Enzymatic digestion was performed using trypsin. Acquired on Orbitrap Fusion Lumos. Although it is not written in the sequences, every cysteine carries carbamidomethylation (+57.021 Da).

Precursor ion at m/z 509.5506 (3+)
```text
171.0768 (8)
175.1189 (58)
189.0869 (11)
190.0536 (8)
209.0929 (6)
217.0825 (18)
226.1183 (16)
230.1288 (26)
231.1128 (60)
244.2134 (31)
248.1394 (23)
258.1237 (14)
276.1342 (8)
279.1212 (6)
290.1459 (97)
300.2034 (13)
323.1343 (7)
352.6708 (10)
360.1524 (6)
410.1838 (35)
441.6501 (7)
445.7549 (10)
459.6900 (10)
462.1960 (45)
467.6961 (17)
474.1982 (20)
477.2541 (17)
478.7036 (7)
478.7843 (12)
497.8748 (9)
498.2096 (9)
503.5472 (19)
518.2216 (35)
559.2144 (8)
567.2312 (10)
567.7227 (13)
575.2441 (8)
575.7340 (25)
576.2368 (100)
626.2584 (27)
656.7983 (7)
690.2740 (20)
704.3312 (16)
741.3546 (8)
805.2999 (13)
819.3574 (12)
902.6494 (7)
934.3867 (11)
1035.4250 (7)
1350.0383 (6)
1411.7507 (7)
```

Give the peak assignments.
175.1189 = y1+, 290.1459 = y2+, 462.1960 = y4+, 576.2368 = y5+, 704.3312 = y6+, 352.6708 = y6++, 819.3574 = y7+, 410.1838 = y7++, 934.3867 = y8+, 467.6961 = y8++, 1035.4250 = y9+, 518.2216 = y9++, 575.7340 = y10++, 626.2584 = y11++, 276.1342 = b2+, 559.2144 = y5-NH3+, 258.1237 = b2-H2O+, 360.1524 = b3-NH3+, 474.1982 = b4-H2O+, 575.2441 = b5-H2O+, 690.2740 = b6-H2O+, 805.2999 = b7-H2O+, 248.1394 = a2+, 503.5472 = precursor-H2O+++, 189.0869 = internal TD-CO, 217.0825 = internal TD

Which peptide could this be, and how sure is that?
QFTDTDDKNGDDR
Match probability: 99%

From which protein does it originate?
Galactose-specific adhesin light subunit, putative (EHI_049690, B1N2L3), residues 90 to 102.

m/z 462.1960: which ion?
That peak, m/z 462.1960, is y4+: the last 4 residues (GDDR), charge 1+.

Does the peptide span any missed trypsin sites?
Cleavage did not occur after K8; the total is 1.

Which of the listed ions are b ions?
b2.